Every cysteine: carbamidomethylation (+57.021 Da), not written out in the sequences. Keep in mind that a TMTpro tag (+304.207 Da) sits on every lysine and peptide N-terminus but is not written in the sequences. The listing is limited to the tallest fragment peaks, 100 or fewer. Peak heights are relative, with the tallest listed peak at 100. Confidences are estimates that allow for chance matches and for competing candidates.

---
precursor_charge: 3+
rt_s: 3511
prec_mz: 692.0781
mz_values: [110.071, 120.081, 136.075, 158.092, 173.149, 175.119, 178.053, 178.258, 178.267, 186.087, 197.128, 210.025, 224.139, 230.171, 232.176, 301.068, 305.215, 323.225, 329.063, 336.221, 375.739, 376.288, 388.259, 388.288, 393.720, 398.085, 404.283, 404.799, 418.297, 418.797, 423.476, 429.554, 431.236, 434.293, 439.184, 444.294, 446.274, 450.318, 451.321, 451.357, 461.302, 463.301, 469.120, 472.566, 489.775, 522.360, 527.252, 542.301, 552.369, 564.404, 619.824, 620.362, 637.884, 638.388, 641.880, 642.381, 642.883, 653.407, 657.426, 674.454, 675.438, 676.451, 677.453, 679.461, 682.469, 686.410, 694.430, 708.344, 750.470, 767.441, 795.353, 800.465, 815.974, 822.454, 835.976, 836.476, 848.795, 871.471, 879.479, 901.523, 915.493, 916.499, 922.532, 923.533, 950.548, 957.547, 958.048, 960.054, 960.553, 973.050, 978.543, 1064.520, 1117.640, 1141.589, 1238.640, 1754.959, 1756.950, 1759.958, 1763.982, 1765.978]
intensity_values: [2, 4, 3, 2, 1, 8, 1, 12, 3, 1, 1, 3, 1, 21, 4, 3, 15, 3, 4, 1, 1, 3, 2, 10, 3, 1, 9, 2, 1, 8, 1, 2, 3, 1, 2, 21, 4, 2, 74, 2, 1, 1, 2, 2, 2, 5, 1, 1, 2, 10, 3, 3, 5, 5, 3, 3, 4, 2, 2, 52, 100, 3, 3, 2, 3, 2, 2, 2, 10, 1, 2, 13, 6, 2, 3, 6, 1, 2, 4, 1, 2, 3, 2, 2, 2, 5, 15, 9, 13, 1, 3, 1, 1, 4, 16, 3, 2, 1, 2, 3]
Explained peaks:
y1 +R	175.119
y4 +LGV	444.294
y7 +LQD	800.465
y8 +D	915.493
y10 +PE	1141.589
y11 +P	1238.640
y11^2+	619.824
y12^2+ +K	835.976
b1 +V	404.283
b2^2+ +K	418.797
b6^2+	637.884
b7^2+ +L	694.430
b9^2+ +QD	815.974
y1-NH3	158.092
a1	376.288
intact tag	305.215
b6^2+ M+1	638.388
y12^2+ M+1	836.476
y8 M+1	916.499
Ranking:
- VKPPEDLQDLGVR (99%)
Formula: C80[13C]14H158N20[15N]4O27
Calculated monoisotopic mass: 2073.2079 Da
Mass error: +2.2 ppm
Intensity explained: 22%
Bonds covered: 8 of 12
Residues whose order the peaks leave open: P4-E5, Q8-D9, L10-V12

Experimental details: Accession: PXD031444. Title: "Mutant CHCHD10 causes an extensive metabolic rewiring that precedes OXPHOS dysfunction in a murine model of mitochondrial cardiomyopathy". Biological source: Mus musculus. Experimental condition: material: heart. The enzyme used for digestion was trypsin. How were the spectra acquired? On Orbitrap Fusion Lumos, using HCD.